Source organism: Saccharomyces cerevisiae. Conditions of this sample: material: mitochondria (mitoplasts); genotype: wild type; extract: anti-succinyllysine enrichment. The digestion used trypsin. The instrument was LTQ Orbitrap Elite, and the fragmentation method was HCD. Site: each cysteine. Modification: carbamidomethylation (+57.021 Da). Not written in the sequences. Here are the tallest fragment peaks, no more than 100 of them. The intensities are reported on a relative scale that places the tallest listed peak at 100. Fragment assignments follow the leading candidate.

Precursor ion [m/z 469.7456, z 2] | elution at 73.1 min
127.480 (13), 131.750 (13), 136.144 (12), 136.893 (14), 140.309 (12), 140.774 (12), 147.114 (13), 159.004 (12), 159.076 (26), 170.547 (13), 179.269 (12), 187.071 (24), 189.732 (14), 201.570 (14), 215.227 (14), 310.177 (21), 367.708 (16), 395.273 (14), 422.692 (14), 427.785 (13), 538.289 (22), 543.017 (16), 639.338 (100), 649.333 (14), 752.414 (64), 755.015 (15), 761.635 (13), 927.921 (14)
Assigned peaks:
147.114,y1
159.076,a2
187.071,b2
310.177,y2
367.708,y5-H2O 2+
538.289,y3
639.338,y4
752.414,y5
Sequence: DALTK[Succinyl]YK
Estimated confidence: very strong, 99%
PTMs: succinylation on K5
Explained intensity: 52%
Bond coverage: 5 of 6
Precursor neutral mass: 937.477 Da